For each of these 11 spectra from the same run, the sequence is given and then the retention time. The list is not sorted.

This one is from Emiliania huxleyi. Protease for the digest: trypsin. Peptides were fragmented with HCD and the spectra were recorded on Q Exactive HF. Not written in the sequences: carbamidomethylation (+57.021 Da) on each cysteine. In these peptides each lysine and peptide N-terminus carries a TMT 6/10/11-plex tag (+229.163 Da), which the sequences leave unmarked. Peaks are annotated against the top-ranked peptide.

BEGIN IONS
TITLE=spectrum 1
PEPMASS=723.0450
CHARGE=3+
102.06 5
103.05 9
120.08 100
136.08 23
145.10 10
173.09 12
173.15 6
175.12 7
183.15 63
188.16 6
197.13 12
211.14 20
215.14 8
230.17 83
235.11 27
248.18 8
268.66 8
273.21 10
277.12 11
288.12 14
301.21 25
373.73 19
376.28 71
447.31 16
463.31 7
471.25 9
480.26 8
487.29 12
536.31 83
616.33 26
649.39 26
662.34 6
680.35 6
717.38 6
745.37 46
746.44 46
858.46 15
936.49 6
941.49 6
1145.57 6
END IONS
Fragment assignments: {"y_1 +K": 376.28, "y_2 +C": 536.31, "y_2(2+)": 268.66, "y_3 +L": 649.39, "y_4 +P": 746.44, "y_4(2+)": 373.73, "b_1 +A": 301.21, "b_2 +W": 487.29, "b_3 +E": 616.33, "b_4 +E": 745.37, "b_5 +L": 858.46, "b_8 +TAD": 1145.57, "b_6-H2O": 941.49, "a_1": 273.21, "a_4": 717.38, "internal-TA-CO": 145.10, "internal-TA": 173.09, "internal-PL-CO": 183.15, "internal-LT-H2O": 197.13, "internal-PL": 211.14, "internal-LT": 215.14, "internal-FE": 277.12, "internal-TAD": 288.12, "imm E": 102.06, "imm F": 120.08, "intact tag": 230.17}
Possible identities:
1. AWEELTADFEPLCK, 99%
Recorded at 222.3 min

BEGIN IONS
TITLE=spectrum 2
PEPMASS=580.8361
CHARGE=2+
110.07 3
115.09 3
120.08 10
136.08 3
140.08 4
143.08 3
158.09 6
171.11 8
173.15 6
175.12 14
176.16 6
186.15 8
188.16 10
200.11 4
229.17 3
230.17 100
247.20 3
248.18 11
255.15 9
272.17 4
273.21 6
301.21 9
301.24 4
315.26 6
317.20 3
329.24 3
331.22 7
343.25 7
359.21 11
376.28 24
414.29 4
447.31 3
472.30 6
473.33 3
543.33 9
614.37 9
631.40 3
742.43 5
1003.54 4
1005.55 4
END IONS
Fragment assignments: {"y_1 +R": 175.12, "y_2 +P": 272.17, "b_1 +E": 359.21, "b_2 +L": 472.30, "b_3 +A": 543.33, "b_4 +A": 614.37, "b_5 +Q": 742.43, "y_1-NH3": 158.09, "y_2-NH3": 255.15, "a_1": 331.22, "imm F": 120.08, "intact tag": 230.17}
Possible identities:
1. ELAAQFPR, 99%
Recorded at 91.5 min

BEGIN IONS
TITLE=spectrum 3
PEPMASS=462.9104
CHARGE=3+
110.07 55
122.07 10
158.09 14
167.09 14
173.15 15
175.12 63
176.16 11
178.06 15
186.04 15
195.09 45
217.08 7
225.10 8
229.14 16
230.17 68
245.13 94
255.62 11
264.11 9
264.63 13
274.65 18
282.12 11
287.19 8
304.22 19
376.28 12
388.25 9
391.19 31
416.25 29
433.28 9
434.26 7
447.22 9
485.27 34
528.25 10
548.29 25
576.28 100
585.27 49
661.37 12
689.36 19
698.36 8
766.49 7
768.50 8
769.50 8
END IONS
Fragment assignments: {"y_1 +R": 175.12, "y_3 +SE": 391.19, "y_4 +H": 528.25, "y_4(2+)": 264.63, "y_5 +G": 585.27, "y_6 +I": 698.36, "b_1 +W": 416.25, "b_2 +C": 576.28, "b_3 +L": 689.36, "y_1-NH3": 158.09, "y_4-H2O(2+)": 255.62, "a_1": 388.25, "a_2": 548.29, "a_3": 661.37, "internal-GH-CO": 167.09, "internal-GH": 195.09, "internal-SE": 217.08, "internal-HS": 225.10, "internal-GHS-H2O": 264.11, "internal-GHS": 282.12, "imm H": 110.07, "intact tag": 230.17}
Possible identities:
1. WCLIGHSER, 99%
Recorded at 80.5 min

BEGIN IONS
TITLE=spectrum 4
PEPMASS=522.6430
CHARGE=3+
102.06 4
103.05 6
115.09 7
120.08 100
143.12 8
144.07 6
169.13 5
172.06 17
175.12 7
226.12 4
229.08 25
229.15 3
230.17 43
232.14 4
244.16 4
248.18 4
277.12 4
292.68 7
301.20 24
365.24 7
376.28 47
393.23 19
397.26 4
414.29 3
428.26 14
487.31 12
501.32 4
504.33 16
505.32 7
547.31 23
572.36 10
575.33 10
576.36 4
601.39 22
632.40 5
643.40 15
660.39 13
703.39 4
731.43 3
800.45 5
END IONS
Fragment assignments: {"y_1 +K": 376.28, "y_2 +Q": 504.33, "y_3 +P": 601.39, "y_3(2+)": 301.20, "b_1 +Y": 393.23, "b_3 +PG": 547.31, "b_4 +L": 660.39, "b_5 +A": 731.43, "y_2-NH3": 487.31, "y_2-NH3(2+)": 244.16, "y_3-NH3(2+)": 292.68, "b_6-H2O": 800.45, "a_1": 365.24, "a_4": 632.40, "internal-PQ": 226.12, "imm F": 120.08, "intact tag": 230.17}
Possible identities:
1. YPGLASFPQK, 99%
Recorded at 149.8 min

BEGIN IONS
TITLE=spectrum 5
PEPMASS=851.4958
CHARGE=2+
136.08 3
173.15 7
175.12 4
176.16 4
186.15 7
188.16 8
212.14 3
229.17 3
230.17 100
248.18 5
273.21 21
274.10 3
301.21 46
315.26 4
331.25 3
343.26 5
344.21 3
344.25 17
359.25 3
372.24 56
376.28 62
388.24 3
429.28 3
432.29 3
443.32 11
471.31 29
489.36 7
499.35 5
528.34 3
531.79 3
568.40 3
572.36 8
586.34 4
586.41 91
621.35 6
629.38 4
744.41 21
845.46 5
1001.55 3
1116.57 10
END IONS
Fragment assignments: {"y_1 +K": 376.28, "y_2 +L": 489.36, "y_3 +P": 586.41, "b_1 +A": 301.21, "b_2 +A": 372.24, "b_3 +V": 471.31, "b_4 +T": 572.36, "b_5 +G": 629.38, "b_6 +D": 744.41, "b_7 +T": 845.46, "b_9 +VG": 1001.55, "b_10 +D": 1116.57, "y_1-NH3": 359.25, "y_3-H2O": 568.40, "a_1": 273.21, "a_2": 344.25, "a_3": 443.32, "internal-TGD": 274.10, "intact tag": 230.17}
Possible identities:
1. AAVTGDTVGDPLK, 99%
Recorded at 120.3 min

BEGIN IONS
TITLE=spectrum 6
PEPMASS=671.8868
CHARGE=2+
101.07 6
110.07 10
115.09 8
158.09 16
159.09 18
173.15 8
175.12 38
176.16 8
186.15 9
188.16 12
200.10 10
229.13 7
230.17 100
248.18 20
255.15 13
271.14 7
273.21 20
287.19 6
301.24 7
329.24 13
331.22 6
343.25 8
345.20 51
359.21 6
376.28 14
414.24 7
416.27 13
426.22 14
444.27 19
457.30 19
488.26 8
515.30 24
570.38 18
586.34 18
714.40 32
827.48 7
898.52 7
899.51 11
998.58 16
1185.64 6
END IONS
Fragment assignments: {"y_1 +R": 175.12, "y_9": 899.51, "y_10 +V": 998.58, "b_1 +D": 345.20, "b_2 +V": 444.27, "b_3 +A": 515.30, "b_4 +A": 586.34, "b_5 +Q": 714.40, "b_6 +I": 827.48, "b_7 +A": 898.52, "y_1-NH3": 158.09, "y_2-NH3": 229.13, "a_2": 416.27, "internal-AQ": 200.10, "internal-AAQ": 271.14, "imm Q": 101.07, "intact tag": 230.17}
Possible identities:
1. DVAAQIAAQAR, 99%
Recorded at 87.6 min

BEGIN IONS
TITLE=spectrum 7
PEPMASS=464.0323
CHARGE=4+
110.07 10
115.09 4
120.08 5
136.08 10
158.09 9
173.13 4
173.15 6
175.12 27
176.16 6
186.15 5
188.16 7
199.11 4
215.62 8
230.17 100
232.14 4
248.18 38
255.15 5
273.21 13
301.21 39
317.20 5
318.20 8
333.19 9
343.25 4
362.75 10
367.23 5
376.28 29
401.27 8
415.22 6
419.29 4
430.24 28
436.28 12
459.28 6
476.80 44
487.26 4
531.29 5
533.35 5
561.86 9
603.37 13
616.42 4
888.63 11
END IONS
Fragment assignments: {"y_1 +R": 175.12, "y_2 +G": 232.14, "y_3 +T": 333.19, "y_4 +P": 430.24, "y_4(2+)": 215.62, "y_5 +T": 531.29, "b_1 +H": 367.23, "b_2(2+) +K": 362.75, "b_3(2+) +L": 419.29, "b_4(2+) +D": 476.80, "b_4(3+)": 318.20, "b_5(2+) +L": 533.35, "b_6(2+) +G": 561.86, "y_1-NH3": 158.09, "b_7-H2O(2+)": 603.37, "imm H": 110.07, "intact tag": 230.17}
Possible identities:
1. HKLDLGTVTPTGR, 99%
Recorded at 72.0 min

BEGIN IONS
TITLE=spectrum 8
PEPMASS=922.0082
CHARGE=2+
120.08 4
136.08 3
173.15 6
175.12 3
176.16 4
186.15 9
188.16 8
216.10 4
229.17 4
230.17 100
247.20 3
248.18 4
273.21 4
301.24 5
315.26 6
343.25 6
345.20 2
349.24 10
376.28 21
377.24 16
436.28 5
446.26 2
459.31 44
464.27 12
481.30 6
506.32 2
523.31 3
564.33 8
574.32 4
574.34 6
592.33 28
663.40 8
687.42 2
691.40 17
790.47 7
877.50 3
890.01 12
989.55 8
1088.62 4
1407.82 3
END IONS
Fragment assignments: {"y_1 +K": 376.28, "y_2 +M[Oxidation]": 523.31, "b_1 +F": 377.24, "b_2 +S": 464.27, "b_3 +Q": 592.33, "b_4 +V": 691.40, "b_5 +V": 790.47, "b_6 +S": 877.50, "y_2-CH4SO": 459.31, "y_3-CH4SO": 574.34, "y_4-CH4SO": 687.42, "y_7-CH4SO": 989.55, "y_8-CH4SO": 1088.62, "b_2-H2O": 446.26, "b_3-H2O": 574.32, "a_1": 349.24, "a_2": 436.28, "a_3": 564.33, "a_4": 663.40, "precursor-CH4SO(2+)": 890.01, "imm F": 120.08, "intact tag": 230.17}
Possible identities:
1. FSQVVSNTLDM[Oxidation]K, 99%
Recorded at 164.6 min

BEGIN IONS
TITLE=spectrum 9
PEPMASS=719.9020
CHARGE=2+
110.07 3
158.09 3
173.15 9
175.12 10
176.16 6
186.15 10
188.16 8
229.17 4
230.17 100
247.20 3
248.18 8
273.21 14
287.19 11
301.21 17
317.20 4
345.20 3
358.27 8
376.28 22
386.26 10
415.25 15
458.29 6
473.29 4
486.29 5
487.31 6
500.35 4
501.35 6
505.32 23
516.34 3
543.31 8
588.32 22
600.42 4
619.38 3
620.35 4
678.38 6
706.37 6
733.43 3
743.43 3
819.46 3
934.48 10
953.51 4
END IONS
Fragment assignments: {"y_1 +K": 376.28, "y_2 +E": 505.32, "y_3 +D": 620.35, "y_4 +L": 733.43, "y_6 +GY": 953.51, "b_1 +A": 301.21, "b_2 +N": 415.25, "b_3 +A": 486.29, "b_4 +G": 543.31, "b_5 +Y": 706.37, "b_6 +L": 819.46, "b_7 +D": 934.48, "y_1-H2O": 358.27, "y_2-H2O": 487.31, "a_1": 273.21, "a_3": 458.29, "a_5": 678.38, "intact tag": 230.17}
Possible identities:
1. ANAGYLDEK, 99%
Recorded at 72.0 min

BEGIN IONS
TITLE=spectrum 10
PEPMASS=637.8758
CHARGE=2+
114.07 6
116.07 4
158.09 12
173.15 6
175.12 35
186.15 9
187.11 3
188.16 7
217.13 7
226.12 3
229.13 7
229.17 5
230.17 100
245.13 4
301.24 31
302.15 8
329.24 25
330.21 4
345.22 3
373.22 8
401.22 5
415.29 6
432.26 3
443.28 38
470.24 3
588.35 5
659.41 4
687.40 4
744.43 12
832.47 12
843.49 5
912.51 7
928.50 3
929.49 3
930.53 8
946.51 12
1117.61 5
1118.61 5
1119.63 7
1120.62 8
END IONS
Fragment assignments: {"y_1 +R": 175.12, "y_3 +VA": 345.22, "y_4 +S": 432.26, "y_6 +GV": 588.35, "y_8 +PF": 832.47, "y_9 +N": 946.51, "b_1 +V": 329.24, "b_2 +N": 443.28, "b_4 +PF": 687.40, "b_5 +G": 744.43, "b_6 +V": 843.49, "b_7 +S": 930.53, "y_1-NH3": 158.09, "y_2-NH3": 229.13, "y_9-H2O": 928.50, "y_9-NH3": 929.49, "b_7-H2O": 912.51, "a_1": 301.24, "a_2": 415.29, "a_4": 659.41, "internal-VS": 187.11, "internal-PF-CO": 217.13, "internal-PF": 245.13, "internal-PFG": 302.15, "internal-PFGV": 401.22, "intact tag": 230.17}
Possible identities:
1. VNPFGVSVAR, 99%
Recorded at 125.5 min

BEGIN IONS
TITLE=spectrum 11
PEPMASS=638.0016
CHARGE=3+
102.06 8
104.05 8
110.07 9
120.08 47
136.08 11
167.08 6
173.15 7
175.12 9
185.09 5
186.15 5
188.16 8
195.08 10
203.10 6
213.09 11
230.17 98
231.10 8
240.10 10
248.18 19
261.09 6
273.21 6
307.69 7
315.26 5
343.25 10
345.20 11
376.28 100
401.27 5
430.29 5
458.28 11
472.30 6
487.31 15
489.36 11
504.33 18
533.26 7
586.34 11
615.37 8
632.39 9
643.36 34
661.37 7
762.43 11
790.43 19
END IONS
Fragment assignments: {"y_1 +K": 376.28, "y_2 +Q": 504.33, "y_3 +Q": 632.39, "b_1 +D": 345.20, "b_2 +L": 458.28, "b_3 +Q": 586.34, "b_4 +G": 643.36, "b_5 +F": 790.43, "y_2-NH3": 487.31, "y_3-NH3": 615.37, "a_2": 430.29, "a_5": 762.43, "internal-ET-CO": 203.10, "internal-ET-H2O": 213.09, "internal-ET": 231.10, "internal-ME": 261.09, "imm E": 102.06, "imm M": 104.05, "imm F": 120.08, "intact tag": 230.17}
Possible identities:
1. DLQGFMETEQQK, 99%
Recorded at 146.3 min